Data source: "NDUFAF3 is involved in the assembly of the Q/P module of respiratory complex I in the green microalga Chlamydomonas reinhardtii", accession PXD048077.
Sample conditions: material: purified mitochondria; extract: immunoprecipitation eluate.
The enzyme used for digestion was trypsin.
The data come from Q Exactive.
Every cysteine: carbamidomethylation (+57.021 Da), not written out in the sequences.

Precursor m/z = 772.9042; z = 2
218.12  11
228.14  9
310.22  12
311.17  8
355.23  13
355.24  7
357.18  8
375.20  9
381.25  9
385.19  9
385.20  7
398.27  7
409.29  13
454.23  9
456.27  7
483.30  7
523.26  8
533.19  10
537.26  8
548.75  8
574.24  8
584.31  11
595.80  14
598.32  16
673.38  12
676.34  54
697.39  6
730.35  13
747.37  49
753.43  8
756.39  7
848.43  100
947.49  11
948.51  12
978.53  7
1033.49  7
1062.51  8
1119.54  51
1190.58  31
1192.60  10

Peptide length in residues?
Residues: 16.

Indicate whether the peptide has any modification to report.
No, none.

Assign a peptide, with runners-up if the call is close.
AVALAGDVTAPGFAER
Match probability: 0.99
Also possible: none in contention

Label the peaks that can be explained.
375.20: y3 +AER
676.34: y6 +PGF
747.37: y7 +A
848.43: y8 +T
947.49: y9 +V
1062.51: y10 +D
1119.54: y11 +G
1190.58: y12 +A
595.80: y12(2+)
355.23: b4
483.30: b6 +AG
598.32: b7 +D
697.39: b8 +V
730.35: y7-NH3
523.26: y10-NH3(2+)
948.51: b11-H2O
357.18: internal LAGD

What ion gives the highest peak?
m/z 848.43 is y8: the last 8 residues (TAPGFAER), charge 1+.